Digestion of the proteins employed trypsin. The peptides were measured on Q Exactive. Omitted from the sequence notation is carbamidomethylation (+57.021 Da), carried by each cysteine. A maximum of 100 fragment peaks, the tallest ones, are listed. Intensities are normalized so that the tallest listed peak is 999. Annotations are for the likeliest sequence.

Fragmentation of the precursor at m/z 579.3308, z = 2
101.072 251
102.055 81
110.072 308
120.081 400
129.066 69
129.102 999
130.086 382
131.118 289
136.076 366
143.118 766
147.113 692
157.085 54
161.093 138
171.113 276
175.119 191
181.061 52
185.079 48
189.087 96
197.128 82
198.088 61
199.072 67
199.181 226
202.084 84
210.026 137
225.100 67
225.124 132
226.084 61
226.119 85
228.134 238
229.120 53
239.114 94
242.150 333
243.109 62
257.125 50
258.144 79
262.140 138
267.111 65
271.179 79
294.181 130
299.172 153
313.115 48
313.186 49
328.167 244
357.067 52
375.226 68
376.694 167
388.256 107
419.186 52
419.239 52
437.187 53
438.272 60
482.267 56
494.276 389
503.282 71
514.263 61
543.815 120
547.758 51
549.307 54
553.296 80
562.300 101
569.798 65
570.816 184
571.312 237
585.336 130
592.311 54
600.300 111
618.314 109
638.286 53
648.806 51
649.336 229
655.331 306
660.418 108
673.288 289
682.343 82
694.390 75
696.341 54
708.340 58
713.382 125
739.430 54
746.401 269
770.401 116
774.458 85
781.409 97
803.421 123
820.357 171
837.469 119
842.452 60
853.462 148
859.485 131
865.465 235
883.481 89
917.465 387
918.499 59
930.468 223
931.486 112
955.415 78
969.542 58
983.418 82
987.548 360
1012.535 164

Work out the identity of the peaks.
147.113 → y1
388.256 → y3
503.282 → y4
618.314 → y5
746.401 → y6
859.485 → y7
987.548 → y9
494.276 → y9^2
543.815 → y10^2
171.113 → b2
228.134 → b3
299.172 → b4
770.401 → b8
883.481 → b9
129.102 → y1-H2O
130.086 → y1-NH3
258.144 → y2-NH3
600.300 → y5-H2O
842.452 → y7-NH3
969.542 → y9-H2O
143.118 → a2
271.179 → a4
570.816 → precursor-NH3^2
242.150 → int(GAL)
101.072 → imm Q

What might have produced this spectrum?
AVGALKDDLQK (0.99)

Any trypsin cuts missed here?
Yes, 1; the enzyme did not cut after K6.

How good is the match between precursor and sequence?
The m/z calculates to 579.3299, so the error is +1.6 ppm.